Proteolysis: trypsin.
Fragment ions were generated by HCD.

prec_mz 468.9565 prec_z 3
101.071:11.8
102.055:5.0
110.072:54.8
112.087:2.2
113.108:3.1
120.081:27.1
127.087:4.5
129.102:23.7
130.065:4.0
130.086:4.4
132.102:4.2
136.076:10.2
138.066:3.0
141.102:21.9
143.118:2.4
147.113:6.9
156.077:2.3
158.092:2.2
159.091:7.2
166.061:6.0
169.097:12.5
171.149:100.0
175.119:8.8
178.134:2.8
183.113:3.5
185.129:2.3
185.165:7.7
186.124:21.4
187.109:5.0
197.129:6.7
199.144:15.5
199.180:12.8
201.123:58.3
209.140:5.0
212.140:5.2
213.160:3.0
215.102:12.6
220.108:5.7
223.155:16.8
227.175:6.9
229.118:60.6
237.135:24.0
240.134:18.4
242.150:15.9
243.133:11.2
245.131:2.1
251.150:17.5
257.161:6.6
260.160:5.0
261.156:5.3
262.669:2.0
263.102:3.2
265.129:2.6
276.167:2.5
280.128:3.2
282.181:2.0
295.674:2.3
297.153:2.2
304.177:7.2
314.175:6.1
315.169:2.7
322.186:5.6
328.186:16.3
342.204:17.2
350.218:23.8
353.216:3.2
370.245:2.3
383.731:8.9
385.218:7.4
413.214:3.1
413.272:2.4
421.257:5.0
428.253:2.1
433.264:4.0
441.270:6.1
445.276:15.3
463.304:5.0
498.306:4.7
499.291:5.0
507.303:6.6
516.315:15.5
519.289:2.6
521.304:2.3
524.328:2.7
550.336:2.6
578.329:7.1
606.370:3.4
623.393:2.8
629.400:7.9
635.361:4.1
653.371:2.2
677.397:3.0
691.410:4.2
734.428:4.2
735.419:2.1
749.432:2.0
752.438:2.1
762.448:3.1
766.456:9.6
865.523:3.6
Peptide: VVDLIVHIAK(cam)QL - more likely than not, 75%; alternatively something unlisted - less likely, 25%
Fragment matches: {"132.10": "y1", "260.16": "y2", "445.28": "y3", "516.32": "y4", "629.40": "y5", "766.46": "y6", "383.73": "y6^2", "865.52": "y7", "433.26": "y7^2", "199.14": "b2", "314.18": "b3", "242.15": "y2-H2O", "243.13": "y2-NH3", "428.25": "y3-NH3", "498.31": "y4-H2O", "499.29": "y4-NH3", "749.43": "y6-NH3", "171.15": "a2", "322.19": "int. HIA", "328.19": "int. VDL", "342.20": "int. DLI", "350.22": "int. IVH", "370.25": "int. IAK(cam)", "385.22": "int. AK(cam)Q", "421.26": "int. VHIA", "441.27": "int. VDLI", "463.30": "int. LIVH", "507.30": "int. HIAK(cam)", "101.07": "Imm-Q", "110.07": "Imm-H"}